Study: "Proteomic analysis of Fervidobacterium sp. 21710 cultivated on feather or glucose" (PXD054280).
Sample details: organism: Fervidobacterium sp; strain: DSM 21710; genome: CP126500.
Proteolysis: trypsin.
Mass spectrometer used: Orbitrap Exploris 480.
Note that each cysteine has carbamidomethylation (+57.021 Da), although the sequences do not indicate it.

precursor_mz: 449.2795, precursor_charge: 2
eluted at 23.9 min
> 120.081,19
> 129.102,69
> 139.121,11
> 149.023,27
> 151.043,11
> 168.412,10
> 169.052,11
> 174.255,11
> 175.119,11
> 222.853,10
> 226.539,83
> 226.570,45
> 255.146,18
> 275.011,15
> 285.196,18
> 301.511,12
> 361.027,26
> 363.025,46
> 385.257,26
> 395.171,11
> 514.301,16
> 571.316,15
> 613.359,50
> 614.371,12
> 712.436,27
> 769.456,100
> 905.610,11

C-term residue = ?
Arginine, symbol R.

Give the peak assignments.
y7 769.456
y5 613.359
y6 712.436
y3 385.257
y2-NH3 255.146
b3 285.196
y4 514.301
y1 175.119

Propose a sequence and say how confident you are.
  KGVVEIPR (0.99)